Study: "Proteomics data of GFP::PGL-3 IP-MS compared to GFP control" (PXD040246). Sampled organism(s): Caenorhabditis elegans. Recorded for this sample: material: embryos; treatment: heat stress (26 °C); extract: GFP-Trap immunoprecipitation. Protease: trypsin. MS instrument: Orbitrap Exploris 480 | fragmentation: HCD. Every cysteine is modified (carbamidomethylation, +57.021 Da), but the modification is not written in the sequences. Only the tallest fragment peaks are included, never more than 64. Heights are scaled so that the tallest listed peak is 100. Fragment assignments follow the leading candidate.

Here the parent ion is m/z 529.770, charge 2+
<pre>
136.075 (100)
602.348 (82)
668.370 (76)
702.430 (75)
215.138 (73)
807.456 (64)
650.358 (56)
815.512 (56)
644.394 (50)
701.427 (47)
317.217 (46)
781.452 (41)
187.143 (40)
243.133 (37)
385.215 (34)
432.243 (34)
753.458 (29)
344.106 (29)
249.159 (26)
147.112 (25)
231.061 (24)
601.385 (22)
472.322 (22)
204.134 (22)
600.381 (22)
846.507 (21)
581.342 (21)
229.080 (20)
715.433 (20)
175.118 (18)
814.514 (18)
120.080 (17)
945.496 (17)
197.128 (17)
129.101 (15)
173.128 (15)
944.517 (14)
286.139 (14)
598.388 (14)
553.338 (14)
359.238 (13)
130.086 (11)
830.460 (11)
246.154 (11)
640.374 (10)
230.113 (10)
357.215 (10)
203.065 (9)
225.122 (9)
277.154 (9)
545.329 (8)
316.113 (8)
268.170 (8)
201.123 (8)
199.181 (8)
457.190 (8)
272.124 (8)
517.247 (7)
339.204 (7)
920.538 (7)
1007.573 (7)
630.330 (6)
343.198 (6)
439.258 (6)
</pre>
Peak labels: 147.112 = y1; 204.134 = y2; 317.217 = y3; 432.243 = y4; 545.329 = y5; 602.348 = y6; 715.433 = y7; 830.460 = y8; 945.496 = y9; 229.080 = b2; 344.106 = b3; 457.190 = b4; 129.101 = y1-H2O; 130.086 = y1-NH3; 316.113 = a3; 286.139 = int(DLG)
Proposed peptide: (ac)-ADDLGLDLGK
Confidence: 99%
Runners-up: -
Modifications: acetylation on the N-terminus | Chemical formula: C45H75N11O18 | Theoretical neutral mass: 1057.5292 Da | Matched intensity: 23% | Bond coverage: 9 of 9 | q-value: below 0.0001 | Source protein: Eukaryotic translation initiation factor 2 subunit 2 (eif-2beta, Q21230) | Location: 2-11 | Order not shown by the fragments: none